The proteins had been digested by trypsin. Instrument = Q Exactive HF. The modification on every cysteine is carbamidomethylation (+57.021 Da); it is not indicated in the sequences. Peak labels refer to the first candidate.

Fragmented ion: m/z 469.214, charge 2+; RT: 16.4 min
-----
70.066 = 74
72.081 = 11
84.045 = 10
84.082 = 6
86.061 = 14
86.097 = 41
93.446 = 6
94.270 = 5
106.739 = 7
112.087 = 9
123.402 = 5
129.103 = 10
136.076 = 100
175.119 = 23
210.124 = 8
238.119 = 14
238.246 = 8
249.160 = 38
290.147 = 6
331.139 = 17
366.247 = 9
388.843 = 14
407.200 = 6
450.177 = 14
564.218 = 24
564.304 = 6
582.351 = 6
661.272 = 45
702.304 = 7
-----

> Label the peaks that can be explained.
y1+ = 175.119 | y2+ = 290.147 | y3+ = 450.177 | y4+ = 564.218 | y5+ = 661.272 | y5++ = 331.139 | a2+ = 249.160 | immonium P = 70.066 | immonium L/I = 86.097 | immonium R-NH3 = 112.087 | immonium Y = 136.076

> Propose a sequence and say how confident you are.
1. YLPNCDR, probability 0.99

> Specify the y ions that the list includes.
y1, y2, y3, y4 and y5.

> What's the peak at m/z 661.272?
Peak at m/z 661.272, assigned y5+: the last 5 residues (PNCDR), charge 1+.

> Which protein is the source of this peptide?
Insulin-like growth factor-binding protein 5 (Igfbp5, P24594, Rattus norvegicus), residues 214 to 220.